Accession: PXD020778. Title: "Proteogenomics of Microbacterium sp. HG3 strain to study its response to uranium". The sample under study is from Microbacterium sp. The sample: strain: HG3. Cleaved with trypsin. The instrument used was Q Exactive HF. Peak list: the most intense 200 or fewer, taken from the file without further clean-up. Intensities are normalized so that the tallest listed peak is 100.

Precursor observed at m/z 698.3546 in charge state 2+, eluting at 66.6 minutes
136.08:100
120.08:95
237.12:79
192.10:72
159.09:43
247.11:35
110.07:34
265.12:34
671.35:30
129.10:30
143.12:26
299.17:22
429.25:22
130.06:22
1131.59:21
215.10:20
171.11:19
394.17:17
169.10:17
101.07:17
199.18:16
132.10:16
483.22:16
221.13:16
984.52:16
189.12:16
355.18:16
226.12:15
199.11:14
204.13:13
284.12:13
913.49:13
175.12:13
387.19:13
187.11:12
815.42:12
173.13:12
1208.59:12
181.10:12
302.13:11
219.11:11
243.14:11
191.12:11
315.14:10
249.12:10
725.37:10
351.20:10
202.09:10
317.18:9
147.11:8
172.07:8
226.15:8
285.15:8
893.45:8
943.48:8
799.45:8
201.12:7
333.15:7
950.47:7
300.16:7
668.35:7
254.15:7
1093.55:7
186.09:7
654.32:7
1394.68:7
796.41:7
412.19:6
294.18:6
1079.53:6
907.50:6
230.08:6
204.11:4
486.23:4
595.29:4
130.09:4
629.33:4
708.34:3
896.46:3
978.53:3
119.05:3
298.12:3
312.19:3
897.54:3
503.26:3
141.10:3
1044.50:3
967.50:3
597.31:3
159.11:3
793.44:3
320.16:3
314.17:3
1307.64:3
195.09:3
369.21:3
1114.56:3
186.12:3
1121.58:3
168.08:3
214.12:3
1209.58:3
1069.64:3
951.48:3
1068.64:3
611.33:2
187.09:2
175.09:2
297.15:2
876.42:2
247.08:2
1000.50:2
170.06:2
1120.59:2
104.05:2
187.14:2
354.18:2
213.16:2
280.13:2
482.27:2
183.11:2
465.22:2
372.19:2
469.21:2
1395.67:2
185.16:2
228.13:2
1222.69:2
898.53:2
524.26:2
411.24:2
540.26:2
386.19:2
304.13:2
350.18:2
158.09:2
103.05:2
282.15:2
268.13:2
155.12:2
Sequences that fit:
- YTFANKPAWQGI (99%)
Monoisotopic mass: 1394.6983 Da; Bonds covered: 9 of 11; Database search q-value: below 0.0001; Precursor neutral mass: 1394.695 Da
Labelled peaks: 101.07 [Q immonium], 120.08 [F immonium], 132.10 [y(1)], 136.08 [Y immonium], 141.10 [int. PA-28], 158.09 [int. AN-28], 159.09 [W immonium], 169.10 [int. PA], 171.11 [y(2)-18], 186.09 [int. AN], 189.12 [y(2)], 191.12 [int. FA-28], 219.11 [int. FA], 221.13 [int. TF-28], 226.15 [int. KP], 237.12 [a(2)], 243.14 [int. NK], 247.11 [b(2)-18], 249.12 [int. TF], 265.12 [b(2)], 299.17 [y(3)-18], 300.16 [y(3)-17], 315.14 [int. WQ], 317.18 [y(3)], 320.16 [int. TFA], 333.15 [int. FAN], 354.18 [b(6)-18^2], 355.18 [int. PAW], 394.17 [b(3)-18], 412.19 [b(3)], 483.22 [b(4)], 486.23 [y(4)-17], 503.26 [y(4)], 540.26 [b(9)^2], 595.29 [b(10)-18^2], 654.32 [y(6)-17], 671.35 [y(6)], 799.45 [y(7)], 876.42 [b(8)-17], 893.45 [b(8)], 896.46 [y(8)-17], 913.49 [y(8)], 967.50 [y(9)-17], 984.52 [y(9)], 1079.53 [b(9)], 1114.56 [y(10)-17], 1131.59 [y(10)]
Probable second peptide in the scan: VDSINGLSVDDAATRVEFGK [z=3] - 147.11 [y(1)], 204.13 [y(2)], 215.10 [b(2)], 302.13 [b(3)], 351.20 [y(3)], 907.50 [y(8)], 978.53 [y(9)], 1208.59 [y(11)], 1394.68 [y(13)]